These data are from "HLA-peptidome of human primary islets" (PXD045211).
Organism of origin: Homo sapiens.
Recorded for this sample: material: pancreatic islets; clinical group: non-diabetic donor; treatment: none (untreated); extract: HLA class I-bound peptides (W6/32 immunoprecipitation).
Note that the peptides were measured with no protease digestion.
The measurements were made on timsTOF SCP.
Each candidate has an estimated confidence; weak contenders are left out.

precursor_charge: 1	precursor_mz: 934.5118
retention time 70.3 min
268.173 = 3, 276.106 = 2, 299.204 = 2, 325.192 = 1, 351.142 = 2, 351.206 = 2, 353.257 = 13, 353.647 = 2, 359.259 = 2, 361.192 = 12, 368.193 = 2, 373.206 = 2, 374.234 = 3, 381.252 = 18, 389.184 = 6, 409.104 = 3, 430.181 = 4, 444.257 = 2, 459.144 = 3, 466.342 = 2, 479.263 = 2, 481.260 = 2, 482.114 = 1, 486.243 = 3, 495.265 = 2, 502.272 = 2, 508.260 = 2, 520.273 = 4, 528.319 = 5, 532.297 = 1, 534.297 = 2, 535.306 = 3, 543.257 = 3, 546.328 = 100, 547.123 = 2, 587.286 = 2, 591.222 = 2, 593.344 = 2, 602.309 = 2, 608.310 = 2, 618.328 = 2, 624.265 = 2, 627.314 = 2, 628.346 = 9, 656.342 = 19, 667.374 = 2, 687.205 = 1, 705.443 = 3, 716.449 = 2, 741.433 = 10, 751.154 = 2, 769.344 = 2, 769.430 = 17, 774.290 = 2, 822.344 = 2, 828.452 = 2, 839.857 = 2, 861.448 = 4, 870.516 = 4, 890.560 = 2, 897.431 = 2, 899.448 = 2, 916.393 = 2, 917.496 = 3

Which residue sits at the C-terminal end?
Phenylalanine, written F.

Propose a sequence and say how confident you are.
M(ox)AGIPGLLF
Match probability: 99%
Other possibilities: none close

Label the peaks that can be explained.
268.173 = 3 none, 276.106 = 2 b3, 299.204 = 2 none, 325.192 = 1 b4-CH4SO, 351.142 = 2 none, 351.206 = 2 none, 353.257 = 13 none, 353.647 = 2 none, 359.259 = 2 none, 361.192 = 12 a4, 368.193 = 2 none, 373.206 = 2 none, 374.234 = 3 none, 381.252 = 18 int(IPGL), 389.184 = 6 b4, 409.104 = 3 none, 430.181 = 4 none, 444.257 = 2 none, 459.144 = 3 none, 466.342 = 2 none, 479.263 = 2 b6-CH4SO, 481.260 = 2 none, 482.114 = 1 none, 486.243 = 3 b5, 495.265 = 2 none, 502.272 = 2 none, 508.260 = 2 none, 520.273 = 4 none, 528.319 = 5 none, 532.297 = 1 none, 534.297 = 2 none, 535.306 = 3 none, 543.257 = 3 b6, 546.328 = 100 y5, 547.123 = 2 none, 587.286 = 2 none, 591.222 = 2 none, 593.344 = 2 none, 602.309 = 2 none, 608.310 = 2 none, 618.328 = 2 none, 624.265 = 2 none, 627.314 = 2 none, 628.346 = 9 a7, 656.342 = 19 b7, 667.374 = 2 none, 687.205 = 1 none, 705.443 = 3 none, 716.449 = 2 y7, 741.433 = 10 a8, 751.154 = 2 none, 769.344 = 2 none, 769.430 = 17 b8, 774.290 = 2 none, 822.344 = 2 none, 828.452 = 2 none, 839.857 = 2 none, 861.448 = 4 none, 870.516 = 4 precursor-CH4SO, 890.560 = 2 none, 897.431 = 2 none, 899.448 = 2 none, 916.393 = 2 none, 917.496 = 3 precursor-NH3

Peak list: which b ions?
b3, b4, b5, b6, b7 and b8.

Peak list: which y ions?
y5 and y7.

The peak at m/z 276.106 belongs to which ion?
The signal at m/z 276.106 corresponds to b3, namely the first 3 residues (MAG), charge 1+.

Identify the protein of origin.
Serine protease 23 (PRSS23, O95084), residues 1 to 9.